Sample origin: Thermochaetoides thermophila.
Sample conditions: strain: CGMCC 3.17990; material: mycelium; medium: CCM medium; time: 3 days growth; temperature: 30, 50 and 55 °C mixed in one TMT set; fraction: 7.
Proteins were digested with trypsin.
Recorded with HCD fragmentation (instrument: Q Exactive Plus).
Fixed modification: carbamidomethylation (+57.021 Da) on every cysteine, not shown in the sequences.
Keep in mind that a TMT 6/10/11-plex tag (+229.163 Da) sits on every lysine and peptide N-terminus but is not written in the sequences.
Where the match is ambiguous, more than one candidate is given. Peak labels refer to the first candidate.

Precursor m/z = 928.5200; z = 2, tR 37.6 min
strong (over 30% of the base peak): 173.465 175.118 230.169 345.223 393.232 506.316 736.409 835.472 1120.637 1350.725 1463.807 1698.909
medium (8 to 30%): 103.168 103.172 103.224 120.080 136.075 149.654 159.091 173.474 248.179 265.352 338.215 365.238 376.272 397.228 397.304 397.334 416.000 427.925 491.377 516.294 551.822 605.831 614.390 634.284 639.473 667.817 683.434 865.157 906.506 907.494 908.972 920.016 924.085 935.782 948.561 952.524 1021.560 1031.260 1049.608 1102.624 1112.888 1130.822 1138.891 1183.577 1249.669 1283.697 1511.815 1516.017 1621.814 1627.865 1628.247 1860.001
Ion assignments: 175.12 y1 +R; 345.22 y3 +GL; 1021.56 y9; 1249.67 y11 +EV; 1350.73 y12 +T; 1463.81 y13 +I; 393.23 b1 +Y; 506.32 b2 +I; 736.41 b4 +TE; 835.47 b5 +V; 948.56 b6 +L; 1049.61 b7 +T; 1120.64 b8 +A; 1283.70 b9 +Y; 1511.82 b11 +LD; 551.82 y10-H2O 2+; 1102.62 b8-H2O; 365.24 a1; 920.02 parent-NH3 2+; 136.08 immonium Y; 230.17 intact tag
Interpretation: YITEVLTAYLDGLR
Match confidence: 0.99
Mods: only the fixed ones; Formula: C83[13C]4H139N18[15N]O25; Error: -2.1 ppm; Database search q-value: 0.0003; Source protein: Major facilitator superfamily (MFS) profile domain-containing protein (CTHT_0040870, G0SA36); Protein positions: 521-534; Species: Chaetomium thermophilum; Measured neutral mass: 1855.025 Da; Order taken from the database: L10-D11, G12-L13